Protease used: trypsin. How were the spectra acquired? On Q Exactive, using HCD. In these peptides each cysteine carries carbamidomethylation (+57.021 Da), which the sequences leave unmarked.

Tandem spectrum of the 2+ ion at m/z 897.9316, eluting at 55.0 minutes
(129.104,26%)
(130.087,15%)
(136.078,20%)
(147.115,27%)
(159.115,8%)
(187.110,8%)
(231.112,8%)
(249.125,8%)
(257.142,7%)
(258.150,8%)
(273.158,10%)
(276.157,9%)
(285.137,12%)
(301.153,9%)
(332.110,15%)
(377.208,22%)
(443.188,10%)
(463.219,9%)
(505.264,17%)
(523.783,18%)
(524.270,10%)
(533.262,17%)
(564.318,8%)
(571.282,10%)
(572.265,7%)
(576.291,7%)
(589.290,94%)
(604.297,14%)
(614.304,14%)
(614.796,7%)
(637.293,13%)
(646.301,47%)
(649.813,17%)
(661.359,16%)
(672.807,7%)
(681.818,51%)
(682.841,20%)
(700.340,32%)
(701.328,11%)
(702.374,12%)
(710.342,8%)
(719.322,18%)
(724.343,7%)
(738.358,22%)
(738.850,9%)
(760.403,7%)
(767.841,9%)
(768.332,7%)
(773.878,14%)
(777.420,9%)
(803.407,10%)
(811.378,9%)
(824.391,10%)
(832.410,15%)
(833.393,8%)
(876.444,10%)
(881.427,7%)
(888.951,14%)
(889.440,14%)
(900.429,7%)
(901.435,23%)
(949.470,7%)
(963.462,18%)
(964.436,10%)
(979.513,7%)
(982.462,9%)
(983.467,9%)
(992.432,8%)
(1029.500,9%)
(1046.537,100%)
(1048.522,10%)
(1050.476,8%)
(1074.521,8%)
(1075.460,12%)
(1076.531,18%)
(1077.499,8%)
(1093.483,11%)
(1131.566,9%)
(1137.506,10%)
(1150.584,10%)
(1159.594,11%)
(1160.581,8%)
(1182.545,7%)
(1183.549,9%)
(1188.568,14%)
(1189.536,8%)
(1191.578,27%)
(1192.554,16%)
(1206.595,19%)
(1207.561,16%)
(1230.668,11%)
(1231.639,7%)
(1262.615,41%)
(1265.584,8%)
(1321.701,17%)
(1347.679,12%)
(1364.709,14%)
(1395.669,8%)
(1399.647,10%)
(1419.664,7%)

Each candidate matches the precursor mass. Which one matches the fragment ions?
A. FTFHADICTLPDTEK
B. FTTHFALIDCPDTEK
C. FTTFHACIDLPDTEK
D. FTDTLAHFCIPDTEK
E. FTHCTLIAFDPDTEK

A: FTFHADICTLPDTEK. Matched b and y ions per candidate: 20 for A, 8 for B, 10 for C, 9 for D and 7 for E.

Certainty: confident
Fragment ions: {"y1": 147.115, "y2": 276.157, "y3": 377.208, "y5": 589.290, "y6": 702.374, "y7": 803.407, "y8": 963.462, "y9": 1076.531, "y10": 1191.578, "y11": 1262.615, "y12": 1399.647, "y12 2+": 700.340, "y13 2+": 773.878, "y14 2+": 824.391, "b2": 249.125, "b4": 533.262, "b5": 604.297, "b6": 719.322, "b7": 832.410, "b8": 992.432, "b9": 1093.483, "b10": 1206.595, "y1-H2O": 129.104, "y1-NH3": 130.087, "y2-H2O": 258.150, "y5-H2O": 571.282, "y5-NH3": 572.265, "b2-H2O": 231.112, "b9-H2O": 1075.460, "b10-H2O": 1188.568, "a4": 505.264}